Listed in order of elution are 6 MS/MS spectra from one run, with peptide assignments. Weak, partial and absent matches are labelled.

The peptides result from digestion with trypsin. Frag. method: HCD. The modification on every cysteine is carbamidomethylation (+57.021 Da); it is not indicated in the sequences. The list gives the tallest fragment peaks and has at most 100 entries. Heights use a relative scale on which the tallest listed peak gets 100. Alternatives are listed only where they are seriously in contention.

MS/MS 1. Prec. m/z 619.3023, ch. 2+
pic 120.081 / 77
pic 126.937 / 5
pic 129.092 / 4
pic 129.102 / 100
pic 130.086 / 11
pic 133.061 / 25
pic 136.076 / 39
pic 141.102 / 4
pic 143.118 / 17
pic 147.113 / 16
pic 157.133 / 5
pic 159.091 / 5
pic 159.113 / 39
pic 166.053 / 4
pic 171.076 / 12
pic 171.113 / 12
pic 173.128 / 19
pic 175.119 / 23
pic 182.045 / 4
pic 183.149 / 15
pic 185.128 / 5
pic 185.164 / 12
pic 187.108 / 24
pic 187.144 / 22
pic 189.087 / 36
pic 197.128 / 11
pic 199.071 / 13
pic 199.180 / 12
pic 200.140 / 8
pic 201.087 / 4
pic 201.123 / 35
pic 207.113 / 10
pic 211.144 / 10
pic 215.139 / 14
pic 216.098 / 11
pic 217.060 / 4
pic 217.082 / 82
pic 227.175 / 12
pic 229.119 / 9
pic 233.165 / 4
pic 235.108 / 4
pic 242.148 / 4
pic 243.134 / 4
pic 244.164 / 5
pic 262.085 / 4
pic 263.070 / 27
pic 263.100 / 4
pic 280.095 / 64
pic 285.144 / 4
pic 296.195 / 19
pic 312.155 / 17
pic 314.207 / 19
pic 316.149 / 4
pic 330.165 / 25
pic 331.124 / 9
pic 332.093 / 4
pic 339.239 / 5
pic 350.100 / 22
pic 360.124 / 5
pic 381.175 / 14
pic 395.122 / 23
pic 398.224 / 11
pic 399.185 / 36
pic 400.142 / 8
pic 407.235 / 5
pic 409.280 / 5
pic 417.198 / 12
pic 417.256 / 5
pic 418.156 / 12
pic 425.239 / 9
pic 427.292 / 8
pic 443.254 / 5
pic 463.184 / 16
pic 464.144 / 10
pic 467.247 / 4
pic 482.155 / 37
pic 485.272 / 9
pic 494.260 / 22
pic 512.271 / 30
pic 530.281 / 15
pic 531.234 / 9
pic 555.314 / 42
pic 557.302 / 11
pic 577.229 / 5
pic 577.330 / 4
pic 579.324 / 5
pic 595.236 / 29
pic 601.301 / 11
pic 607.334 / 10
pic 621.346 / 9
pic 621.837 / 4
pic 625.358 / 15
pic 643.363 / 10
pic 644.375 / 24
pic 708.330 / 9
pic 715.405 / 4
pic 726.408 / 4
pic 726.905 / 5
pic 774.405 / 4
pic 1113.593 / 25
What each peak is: y1 +N at 133.061, y2 +M(+15.99) at 280.095, y3 +D at 395.122, y4 +S at 482.155, y5 +L at 595.236, b2 +SE at 217.082, b3 +L at 330.165, b4 +S at 417.198, b5 +L at 530.281, b6 +L at 643.363, y2-CH4SO at 216.098, y2-H2O at 262.085, y2-NH3 at 263.070, y3-CH4SO at 331.124, y4-CH4SO at 418.156, y4-H2O at 464.144, y5-H2O at 577.229, b2-H2O at 199.071, b3-H2O at 312.155, b4-H2O at 399.185, b5-H2O at 512.271, b6-H2O at 625.358, a2 at 189.087, internal-LSL-H2O at 296.195, internal-LSL at 314.207, internal-LSD at 316.149, internal-SDM(+15.99)-H2O at 332.093, internal-SDM(+15.99) at 350.100, internal-LSLL at 427.292, internal-LSDM(+15.99) at 463.184
First choice: SELSLLLSDM(+15.99)N
ID confidence: very high, 99%
PTMs: oxidation on M10
Calculated mass: 1236.5908 Da
Observed mass: 1236.590 Da
Order not shown by the fragments: S1-E2

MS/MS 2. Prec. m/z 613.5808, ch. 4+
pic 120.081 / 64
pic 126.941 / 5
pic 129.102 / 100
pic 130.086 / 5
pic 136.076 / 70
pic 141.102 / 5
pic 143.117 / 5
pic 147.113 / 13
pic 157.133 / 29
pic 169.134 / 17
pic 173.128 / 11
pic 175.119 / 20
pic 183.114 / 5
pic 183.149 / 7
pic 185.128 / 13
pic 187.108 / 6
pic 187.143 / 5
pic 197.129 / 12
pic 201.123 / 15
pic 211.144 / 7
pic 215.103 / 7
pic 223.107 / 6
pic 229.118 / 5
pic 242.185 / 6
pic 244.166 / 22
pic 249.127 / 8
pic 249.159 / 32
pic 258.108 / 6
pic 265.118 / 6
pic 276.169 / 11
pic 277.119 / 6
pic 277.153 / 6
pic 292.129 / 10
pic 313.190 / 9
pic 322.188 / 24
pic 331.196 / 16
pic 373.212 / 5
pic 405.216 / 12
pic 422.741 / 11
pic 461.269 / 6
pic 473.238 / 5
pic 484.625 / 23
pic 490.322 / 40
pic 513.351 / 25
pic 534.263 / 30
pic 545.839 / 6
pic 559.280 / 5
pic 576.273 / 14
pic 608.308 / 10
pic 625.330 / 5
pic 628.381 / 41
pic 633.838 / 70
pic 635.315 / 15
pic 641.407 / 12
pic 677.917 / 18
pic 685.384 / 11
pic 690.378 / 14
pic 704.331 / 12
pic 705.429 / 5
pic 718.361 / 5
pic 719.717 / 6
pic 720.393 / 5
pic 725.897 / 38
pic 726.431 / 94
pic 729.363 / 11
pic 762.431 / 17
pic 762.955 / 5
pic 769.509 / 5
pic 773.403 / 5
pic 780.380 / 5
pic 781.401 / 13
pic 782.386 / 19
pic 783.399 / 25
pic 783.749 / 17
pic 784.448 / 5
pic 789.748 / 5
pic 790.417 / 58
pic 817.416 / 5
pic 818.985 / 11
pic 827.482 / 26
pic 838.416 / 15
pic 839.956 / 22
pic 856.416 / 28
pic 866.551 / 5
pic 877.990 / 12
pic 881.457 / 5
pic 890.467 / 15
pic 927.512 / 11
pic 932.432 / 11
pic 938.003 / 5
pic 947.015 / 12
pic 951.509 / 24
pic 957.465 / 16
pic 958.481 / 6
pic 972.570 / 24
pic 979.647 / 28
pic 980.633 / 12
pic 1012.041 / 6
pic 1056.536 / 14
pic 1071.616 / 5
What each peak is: y1 +K at 147.113, y2 +P at 244.166, y3 +S at 331.196, y11(2+) at 633.838, y12(2+) +I at 690.378, y13(2+) +A at 725.897, y14(2+) +E at 790.417, y15(2+) +V at 839.956, b2 +AE(+14.02) at 215.103, b5 +SKE at 559.280, b7 +LT at 773.403, b16(2+) at 890.467, b17(2+) +L at 947.015, y1-H2O at 129.102, y1-NH3 at 130.086, y3-H2O at 313.190, y11-NH3(2+) at 625.330, b16-H2O(2+) at 881.457, b17-H2O(2+) at 938.003, a2 at 187.108
First choice: AE(+14.02)SKELTVEAIPRPEDLLDSPK
ID confidence: moderate, 80%
Other possibilities: AESKE(+14.02)LTVEAIPRPEDLLDSPK [very low, 5%]
The fragments leave the site open.
Observed mass: 2450.294 Da

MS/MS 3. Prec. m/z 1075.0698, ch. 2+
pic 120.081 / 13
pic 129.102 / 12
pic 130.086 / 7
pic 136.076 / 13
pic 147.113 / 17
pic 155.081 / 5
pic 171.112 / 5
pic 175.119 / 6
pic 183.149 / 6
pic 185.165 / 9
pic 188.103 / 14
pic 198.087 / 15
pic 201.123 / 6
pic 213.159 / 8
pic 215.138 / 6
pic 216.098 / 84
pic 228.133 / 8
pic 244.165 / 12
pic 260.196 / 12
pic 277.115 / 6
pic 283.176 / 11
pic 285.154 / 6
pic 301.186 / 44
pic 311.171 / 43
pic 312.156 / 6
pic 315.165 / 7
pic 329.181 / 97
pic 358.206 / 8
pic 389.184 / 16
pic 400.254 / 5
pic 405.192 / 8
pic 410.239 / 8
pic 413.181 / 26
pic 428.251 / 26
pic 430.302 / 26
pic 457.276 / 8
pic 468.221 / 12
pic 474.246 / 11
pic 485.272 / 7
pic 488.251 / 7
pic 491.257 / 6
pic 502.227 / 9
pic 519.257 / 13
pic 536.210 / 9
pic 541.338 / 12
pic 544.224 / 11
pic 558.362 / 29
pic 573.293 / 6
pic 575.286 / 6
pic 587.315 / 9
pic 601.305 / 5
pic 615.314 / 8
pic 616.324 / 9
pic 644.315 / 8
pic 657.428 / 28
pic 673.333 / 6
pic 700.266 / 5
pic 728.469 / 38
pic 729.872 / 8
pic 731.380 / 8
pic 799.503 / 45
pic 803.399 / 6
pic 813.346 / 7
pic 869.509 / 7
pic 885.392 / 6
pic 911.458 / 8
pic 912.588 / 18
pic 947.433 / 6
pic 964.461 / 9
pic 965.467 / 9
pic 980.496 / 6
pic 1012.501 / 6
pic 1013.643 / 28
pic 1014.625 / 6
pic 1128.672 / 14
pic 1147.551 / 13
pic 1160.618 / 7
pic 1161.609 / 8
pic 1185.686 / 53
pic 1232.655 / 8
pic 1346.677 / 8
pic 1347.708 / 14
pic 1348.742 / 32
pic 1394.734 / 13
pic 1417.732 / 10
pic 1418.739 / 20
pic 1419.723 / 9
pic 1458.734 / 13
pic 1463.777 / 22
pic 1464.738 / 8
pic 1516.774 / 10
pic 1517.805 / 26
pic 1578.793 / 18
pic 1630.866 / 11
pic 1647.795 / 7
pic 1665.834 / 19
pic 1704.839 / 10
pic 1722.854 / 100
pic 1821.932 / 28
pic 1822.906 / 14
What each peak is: y1 +K at 147.113, y2 +P at 244.165, y3 +N at 358.206, y4 +V at 457.276, y8 at 869.509, y10 +YQ at 1160.618, y12 +DA at 1346.677, y13 +A at 1417.732, y14 +V at 1516.774, b5 at 519.257, y1-H2O at 129.102, y1-NH3 at 130.086, b5-NH3 at 502.227, b6-NH3 at 615.314, a5 at 491.257, Imm-F at 120.081, Imm-Y at 136.076, y13 13C at 1418.739
First choice: FGSNLIVADAYQGLLEVNPK at M+1
ID confidence: moderate, 65%
Other possibilities: FGSNLIVADAYQ(+0.98)GLLEVNPK [very low, 20%]
The 1 Da shift has two readings: isotope or deamidation.
Observed mass: 2148.125 Da (M+1 peak)

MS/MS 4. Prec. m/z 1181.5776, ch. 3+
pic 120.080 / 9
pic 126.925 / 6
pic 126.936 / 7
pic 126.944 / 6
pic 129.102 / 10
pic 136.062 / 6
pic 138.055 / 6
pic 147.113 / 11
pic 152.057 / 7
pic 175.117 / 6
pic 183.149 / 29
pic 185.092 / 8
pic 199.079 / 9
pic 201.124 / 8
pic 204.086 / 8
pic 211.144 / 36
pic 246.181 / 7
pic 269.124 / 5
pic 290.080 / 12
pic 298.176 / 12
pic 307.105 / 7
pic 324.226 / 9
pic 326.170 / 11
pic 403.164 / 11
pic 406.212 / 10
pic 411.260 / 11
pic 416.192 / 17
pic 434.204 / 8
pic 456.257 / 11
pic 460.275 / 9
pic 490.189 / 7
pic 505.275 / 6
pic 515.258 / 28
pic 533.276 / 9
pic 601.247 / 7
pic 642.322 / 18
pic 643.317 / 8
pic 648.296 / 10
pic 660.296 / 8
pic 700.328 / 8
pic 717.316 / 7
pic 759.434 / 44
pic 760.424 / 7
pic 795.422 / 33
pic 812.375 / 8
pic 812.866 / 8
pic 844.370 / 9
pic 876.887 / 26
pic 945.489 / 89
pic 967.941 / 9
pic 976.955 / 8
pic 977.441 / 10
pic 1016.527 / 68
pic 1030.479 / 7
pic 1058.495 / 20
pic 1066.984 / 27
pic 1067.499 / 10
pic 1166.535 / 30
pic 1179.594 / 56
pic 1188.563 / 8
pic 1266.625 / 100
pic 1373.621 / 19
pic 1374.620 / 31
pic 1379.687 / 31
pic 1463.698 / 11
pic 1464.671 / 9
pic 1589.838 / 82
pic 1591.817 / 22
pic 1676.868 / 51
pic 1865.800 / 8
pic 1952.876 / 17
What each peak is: y1 +K at 147.113, y2 +V at 246.181, y4 +DV at 460.275, y7 +GLE at 759.434, y9 +GE at 945.489, y10 +A at 1016.527, y11 +Y at 1179.594, y12 +S at 1266.625, y13 +L at 1379.687, y15 +PL at 1589.838, y15(2+) at 795.422, y16 +S at 1676.868, b5 at 434.204, b6 +V at 533.276, b7 +D at 648.296, b12 at 1166.535, b15 +PSL at 1463.698, b16(2+) +C at 812.375, b17(2+) +E at 876.887, b19 +IS at 1952.876, b19(2+) at 976.955, y1-H2O at 129.102, b4-H2O at 269.124, b5-H2O at 416.192, b6-H2O at 515.258, b8-H2O at 717.316, b19-H2O(2+) at 967.941, a5 at 406.212, a6 at 505.275, internal-PL-CO at 183.149, internal-SP at 185.092, internal-SL at 201.124, internal-PL at 211.144, internal-CE at 290.080, internal-PSL at 298.176, internal-PLL at 324.226, internal-LCE at 403.164, internal-ISPL at 411.260, internal-PSLCEI at 700.328, Imm-F at 120.080
First choice: AGGTFVDSTKDSPSLCEISPLLSYAGEGLEDVVK at M+1
ID confidence: very high, 99%
PTMs: only the fixed ones
Calculated mass: 3540.7182 Da
Observed mass: 3541.711 Da (M+1 peak)
Order not shown by the fragments: A1-F5, S8-S12, P13-L15, P20-L21, G26-E27, G28-E30, D31-V32

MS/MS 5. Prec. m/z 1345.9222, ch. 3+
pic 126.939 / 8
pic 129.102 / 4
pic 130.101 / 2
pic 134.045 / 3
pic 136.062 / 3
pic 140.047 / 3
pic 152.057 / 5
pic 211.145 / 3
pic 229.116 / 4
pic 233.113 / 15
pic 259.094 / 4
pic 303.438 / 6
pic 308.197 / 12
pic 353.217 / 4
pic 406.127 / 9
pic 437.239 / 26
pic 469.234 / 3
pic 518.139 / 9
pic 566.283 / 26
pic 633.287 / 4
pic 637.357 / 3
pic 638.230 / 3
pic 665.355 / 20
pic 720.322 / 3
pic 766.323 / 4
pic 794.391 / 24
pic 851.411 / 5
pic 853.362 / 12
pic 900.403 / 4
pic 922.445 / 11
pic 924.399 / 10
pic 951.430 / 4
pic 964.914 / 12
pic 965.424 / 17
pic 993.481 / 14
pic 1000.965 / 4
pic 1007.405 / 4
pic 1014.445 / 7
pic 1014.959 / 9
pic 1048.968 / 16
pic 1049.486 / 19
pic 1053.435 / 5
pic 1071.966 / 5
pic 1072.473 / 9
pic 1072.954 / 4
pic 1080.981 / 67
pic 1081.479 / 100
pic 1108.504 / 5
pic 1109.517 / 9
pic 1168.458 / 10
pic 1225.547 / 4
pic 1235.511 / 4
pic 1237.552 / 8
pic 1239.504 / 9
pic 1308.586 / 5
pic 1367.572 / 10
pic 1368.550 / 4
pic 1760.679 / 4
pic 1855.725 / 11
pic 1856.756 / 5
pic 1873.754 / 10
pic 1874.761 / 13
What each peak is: y1 +D at 134.045, y2 +V at 233.113, y5 +M(+15.99)EE at 638.230, y6 +K at 766.323, y7 +S at 853.362, y8 +A at 924.399, y9 +E at 1053.435, y10 +D at 1168.458, y11 +A at 1239.504, y13 +GA at 1367.572, y20(2+) at 1080.981, b17 at 1760.679, b18 +L at 1873.754, y20-H2O(2+) at 1071.966, y20-NH3(2+) at 1072.473, b4-H2O at 353.217, b12-H2O at 1225.547, internal-LPP at 308.197, internal-M(+15.99)EE at 406.127, internal-PPLE at 437.239, internal-PPLEE at 566.283, y20(2+) 13C at 1081.479, b18 13C at 1874.761
First choice: LGLSIDDDDEGLGDDDDLPPLEEVEGAADEASKM(+15.99)EEVD at M+2
ID confidence: high, 90%
PTMs: oxidation on M34
Calculated mass: 4032.7165 Da
Observed mass: 4034.745 Da (M+2 peak)
Order not shown by the fragments: L1-D17, P19-E25, G26-A27, M34-E36

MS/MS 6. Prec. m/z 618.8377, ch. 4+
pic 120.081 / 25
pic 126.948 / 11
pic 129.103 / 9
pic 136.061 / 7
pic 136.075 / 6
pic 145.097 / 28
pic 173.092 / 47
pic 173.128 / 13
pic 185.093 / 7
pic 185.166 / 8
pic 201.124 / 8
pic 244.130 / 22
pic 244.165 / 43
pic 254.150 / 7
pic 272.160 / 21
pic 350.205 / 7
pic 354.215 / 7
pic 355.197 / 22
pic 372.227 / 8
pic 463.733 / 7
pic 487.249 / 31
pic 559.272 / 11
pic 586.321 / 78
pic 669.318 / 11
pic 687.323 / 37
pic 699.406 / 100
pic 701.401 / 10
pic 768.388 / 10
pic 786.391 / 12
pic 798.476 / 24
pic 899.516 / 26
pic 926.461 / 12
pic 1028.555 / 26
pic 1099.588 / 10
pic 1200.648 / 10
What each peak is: y2 +PK at 244.165, y3 +Q at 372.227, y4 +D at 487.249, y4(2+) at 244.130, y5 +V at 586.321, y6 +I at 699.406, y6(2+) at 350.205, y7 +V at 798.476, y8 +T at 899.516, y9 +E at 1028.555, y10 +A at 1099.588, y11 +T at 1200.648, b2 +TA at 173.092, b3 +V at 272.160, b6 +TDA at 559.272, b8 +AG at 687.323, b9 +V at 786.391, y1-H2O at 129.103, y3-H2O at 354.215, b3-H2O at 254.150, b4-H2O at 355.197, b8-H2O at 669.318, b9-H2O at 768.388, b11-H2O at 926.461, a2 at 145.097, internal-VT-CO at 173.128, internal-VT at 201.124
First choice: TAVTDAAGVASLLTTAETVIVDQPK at M+1
ID confidence: very high, 99%
PTMs: none
Calculated mass: 2470.3166 Da
Observed mass: 2471.322 Da (M+1 peak)
Order not shown by the fragments: T1-A2, T4-A6, A7-G8, A10-T14, P24-K25